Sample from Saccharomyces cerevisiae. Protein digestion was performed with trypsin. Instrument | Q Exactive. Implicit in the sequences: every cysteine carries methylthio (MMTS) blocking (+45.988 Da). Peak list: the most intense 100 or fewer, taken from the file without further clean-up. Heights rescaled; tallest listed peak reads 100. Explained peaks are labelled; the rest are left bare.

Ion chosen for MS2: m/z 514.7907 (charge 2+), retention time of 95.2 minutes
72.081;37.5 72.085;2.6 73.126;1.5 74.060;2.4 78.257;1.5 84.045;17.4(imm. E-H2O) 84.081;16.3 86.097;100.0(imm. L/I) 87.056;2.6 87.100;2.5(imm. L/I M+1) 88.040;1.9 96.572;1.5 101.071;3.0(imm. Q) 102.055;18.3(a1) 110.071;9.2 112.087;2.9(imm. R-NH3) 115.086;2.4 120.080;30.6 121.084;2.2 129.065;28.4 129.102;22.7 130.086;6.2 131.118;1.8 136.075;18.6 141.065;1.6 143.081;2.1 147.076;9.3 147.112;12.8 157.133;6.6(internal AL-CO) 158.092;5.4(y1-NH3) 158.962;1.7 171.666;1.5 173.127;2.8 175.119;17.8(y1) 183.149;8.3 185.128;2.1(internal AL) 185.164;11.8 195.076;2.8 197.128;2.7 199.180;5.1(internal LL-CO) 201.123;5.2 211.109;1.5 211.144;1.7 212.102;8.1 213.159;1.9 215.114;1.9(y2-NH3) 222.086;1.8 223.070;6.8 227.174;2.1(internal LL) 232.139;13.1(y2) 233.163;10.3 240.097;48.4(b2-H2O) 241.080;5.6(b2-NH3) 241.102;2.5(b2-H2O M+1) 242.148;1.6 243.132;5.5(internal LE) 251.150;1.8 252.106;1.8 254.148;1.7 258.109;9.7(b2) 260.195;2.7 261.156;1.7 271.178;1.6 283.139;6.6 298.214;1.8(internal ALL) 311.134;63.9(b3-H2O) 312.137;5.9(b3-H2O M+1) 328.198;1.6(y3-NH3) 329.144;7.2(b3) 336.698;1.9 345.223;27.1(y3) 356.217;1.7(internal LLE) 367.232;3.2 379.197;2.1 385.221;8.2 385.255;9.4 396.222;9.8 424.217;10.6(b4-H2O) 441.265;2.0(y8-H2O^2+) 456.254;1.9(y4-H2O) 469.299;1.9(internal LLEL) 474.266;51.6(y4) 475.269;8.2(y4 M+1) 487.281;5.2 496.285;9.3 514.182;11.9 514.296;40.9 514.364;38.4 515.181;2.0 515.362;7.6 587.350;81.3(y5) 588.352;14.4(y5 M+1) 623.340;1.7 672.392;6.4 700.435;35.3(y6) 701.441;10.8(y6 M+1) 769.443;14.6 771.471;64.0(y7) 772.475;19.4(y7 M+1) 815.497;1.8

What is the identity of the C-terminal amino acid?
Arginine (R)

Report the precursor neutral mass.
1027.567 Da = 2 × (m/z − 1.00728).

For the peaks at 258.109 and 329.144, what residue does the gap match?
For a gap of 71.035, the match is alanine (A), with residue mass 71.037.

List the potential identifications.
EQALLELGR - 0.99

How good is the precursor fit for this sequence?
The calculated m/z comes out at 514.7904, for an error of +0.6 ppm.